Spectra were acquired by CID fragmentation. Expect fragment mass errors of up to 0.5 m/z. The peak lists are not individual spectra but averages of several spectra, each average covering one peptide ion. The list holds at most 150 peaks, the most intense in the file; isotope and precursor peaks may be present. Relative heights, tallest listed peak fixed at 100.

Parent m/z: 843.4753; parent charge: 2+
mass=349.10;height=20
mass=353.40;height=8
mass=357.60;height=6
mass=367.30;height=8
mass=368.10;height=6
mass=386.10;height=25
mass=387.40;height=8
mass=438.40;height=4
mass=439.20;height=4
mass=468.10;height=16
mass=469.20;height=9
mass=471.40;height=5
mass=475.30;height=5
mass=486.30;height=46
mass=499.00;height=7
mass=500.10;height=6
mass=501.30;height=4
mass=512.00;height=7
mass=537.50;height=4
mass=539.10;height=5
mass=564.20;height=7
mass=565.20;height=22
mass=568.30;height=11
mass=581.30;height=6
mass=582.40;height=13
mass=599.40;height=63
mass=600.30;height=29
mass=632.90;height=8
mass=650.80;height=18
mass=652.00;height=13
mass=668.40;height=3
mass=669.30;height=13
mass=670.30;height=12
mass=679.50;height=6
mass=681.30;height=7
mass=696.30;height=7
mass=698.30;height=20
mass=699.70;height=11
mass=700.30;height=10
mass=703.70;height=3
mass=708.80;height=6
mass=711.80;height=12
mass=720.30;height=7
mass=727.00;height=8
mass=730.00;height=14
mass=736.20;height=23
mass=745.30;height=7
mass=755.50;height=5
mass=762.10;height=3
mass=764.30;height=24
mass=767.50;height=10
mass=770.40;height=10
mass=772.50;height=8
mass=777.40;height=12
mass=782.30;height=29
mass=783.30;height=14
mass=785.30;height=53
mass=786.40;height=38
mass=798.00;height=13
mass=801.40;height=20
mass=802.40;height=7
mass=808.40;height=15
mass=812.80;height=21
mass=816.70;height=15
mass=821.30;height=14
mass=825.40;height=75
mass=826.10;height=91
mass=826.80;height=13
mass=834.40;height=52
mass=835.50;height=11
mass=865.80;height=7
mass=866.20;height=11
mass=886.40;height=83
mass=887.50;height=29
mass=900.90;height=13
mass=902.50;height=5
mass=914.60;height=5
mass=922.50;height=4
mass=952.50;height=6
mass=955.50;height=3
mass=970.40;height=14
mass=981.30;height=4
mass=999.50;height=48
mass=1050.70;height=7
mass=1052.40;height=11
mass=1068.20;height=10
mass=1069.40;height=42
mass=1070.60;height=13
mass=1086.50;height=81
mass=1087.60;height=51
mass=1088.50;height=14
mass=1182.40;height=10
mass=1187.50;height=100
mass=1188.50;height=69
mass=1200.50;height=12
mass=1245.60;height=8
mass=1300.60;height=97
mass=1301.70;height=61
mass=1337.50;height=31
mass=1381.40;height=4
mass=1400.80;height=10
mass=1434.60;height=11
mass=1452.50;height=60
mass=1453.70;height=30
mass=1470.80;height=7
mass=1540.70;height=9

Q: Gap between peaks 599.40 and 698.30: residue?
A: Peak-to-peak difference 98.90; matches valine (V), residue mass 99.07.

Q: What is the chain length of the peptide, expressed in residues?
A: The peptide is 16 residues long.

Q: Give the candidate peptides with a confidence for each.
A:
- GTKVLTSLTSVLHDSK (0.99)

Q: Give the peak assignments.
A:
y11: 1187.50
y12: 1300.60
y8: 886.40
y10: 1086.50
y11 iso1: 1188.50
y5: 599.40
y12 iso1: 1301.70
y7: 785.30
precursor-H2O²⁺: 834.40
y9: 999.50
y4: 486.30
y8 iso1: 887.50
b6: 600.30
b4: 386.10
y14²⁺: 764.30
y6: 698.30
y3: 349.10
y12²⁺: 650.80
y4-H2O: 468.10
b10-H2O: 970.40
b7-H2O: 669.30
b12: 1200.50
b15²⁺: 770.40
y13²⁺: 700.30
y6-NH3: 681.30
y5-H2O: 581.30
a5: 471.40

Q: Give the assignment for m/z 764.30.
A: Ion y14²⁺ is the peak at m/z 764.30: the last 14 residues (KVLTSLTSVLHDSK), charge 2+.

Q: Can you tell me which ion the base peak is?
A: Peak m/z 1187.50 -> y11: the last 11 residues (TSLTSVLHDSK), charge 1+.

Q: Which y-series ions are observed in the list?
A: y3, y4, y5, y6, y7, y8, y9, y10, y11, y12, y13 and y14.

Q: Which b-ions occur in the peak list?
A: b4, b6, b12 and b15.